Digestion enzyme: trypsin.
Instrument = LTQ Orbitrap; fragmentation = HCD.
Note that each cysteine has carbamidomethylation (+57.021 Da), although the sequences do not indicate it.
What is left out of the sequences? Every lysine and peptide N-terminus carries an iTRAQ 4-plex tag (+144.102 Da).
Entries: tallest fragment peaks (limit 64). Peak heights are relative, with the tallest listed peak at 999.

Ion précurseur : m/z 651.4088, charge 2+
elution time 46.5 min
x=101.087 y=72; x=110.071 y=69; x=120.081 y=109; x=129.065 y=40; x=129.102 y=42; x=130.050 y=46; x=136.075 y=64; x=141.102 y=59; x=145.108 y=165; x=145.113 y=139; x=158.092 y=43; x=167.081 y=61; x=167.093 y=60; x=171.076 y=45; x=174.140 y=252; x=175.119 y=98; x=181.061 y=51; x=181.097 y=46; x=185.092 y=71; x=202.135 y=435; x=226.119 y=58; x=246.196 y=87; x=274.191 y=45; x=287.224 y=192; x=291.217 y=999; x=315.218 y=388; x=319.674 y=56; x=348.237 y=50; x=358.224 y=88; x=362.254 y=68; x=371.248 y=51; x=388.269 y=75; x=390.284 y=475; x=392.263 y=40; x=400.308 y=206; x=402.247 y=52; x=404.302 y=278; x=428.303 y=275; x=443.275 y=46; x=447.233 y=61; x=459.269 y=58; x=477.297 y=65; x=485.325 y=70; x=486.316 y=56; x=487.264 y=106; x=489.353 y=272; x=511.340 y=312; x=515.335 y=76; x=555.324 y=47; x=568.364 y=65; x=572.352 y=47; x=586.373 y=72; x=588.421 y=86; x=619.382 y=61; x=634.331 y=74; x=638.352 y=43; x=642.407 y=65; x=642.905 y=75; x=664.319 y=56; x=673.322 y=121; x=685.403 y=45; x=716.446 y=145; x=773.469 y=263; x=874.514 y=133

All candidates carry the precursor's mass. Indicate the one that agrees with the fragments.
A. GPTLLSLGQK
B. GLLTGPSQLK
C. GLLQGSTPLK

Option: B; peptide: GLLTGPSQLK. b and y ions matched to peaks: 1 for A, 8 for B and 5 for C.

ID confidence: 90%
Peak labels:
- 167.08: int(PS-H2O)
- 174.14: a1
- 185.09: int(PS)
- 202.14: b1
- 274.19: y1-NH3
- 287.22: a2
- 291.22: y1
- 315.22: b2
- 400.31: a3
- 404.30: y2
- 428.30: b3
- 511.34: b4-H2O
- 515.34: y3-NH3
- 568.36: b5-H2O
- 586.37: b5
- 642.41: parent-H2O++
- 642.91: parent-NH3++
- 716.45: y5
- 773.47: y6
- 874.51: y7